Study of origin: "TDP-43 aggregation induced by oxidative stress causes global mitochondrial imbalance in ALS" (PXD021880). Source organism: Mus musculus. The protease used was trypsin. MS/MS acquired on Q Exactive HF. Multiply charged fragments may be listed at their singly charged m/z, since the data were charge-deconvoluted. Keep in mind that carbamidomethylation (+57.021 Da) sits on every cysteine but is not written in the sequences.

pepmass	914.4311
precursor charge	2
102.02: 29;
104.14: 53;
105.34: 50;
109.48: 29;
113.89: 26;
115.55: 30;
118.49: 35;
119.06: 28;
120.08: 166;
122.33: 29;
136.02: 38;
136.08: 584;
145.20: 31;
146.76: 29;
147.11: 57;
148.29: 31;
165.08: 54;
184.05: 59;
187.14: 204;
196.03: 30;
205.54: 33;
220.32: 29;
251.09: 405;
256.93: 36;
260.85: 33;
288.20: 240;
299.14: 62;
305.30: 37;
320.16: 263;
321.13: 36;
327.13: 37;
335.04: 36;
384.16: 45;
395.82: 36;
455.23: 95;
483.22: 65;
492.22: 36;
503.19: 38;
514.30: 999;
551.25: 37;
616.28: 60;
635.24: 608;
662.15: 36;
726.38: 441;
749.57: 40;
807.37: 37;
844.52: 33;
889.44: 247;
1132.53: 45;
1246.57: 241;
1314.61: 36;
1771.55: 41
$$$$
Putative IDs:
- VGYYVNNEYPDPELR: almost certain, 99%
Modified residues: none
Chemical formula: C83H118N20O27
Intensity explained: 54%
Cleavages seen: 8 of 14
Source protein: Histone chaperone ASF1B (Asf1b, Q9DAP7)
Residues: 109-123
Neutral mass: 1826.848 Da
Peak annotations: y2 +LR 288.20 | y4 +PE 514.30 | y6 +PD 726.38 | y7 +Y 889.44 | y9 +NE 1132.53 | y10 +N 1246.57 | b3 +VGY 320.16 | b4 +Y 483.22 | a4 455.23 | internal GYY 384.16 | immonium Y 136.08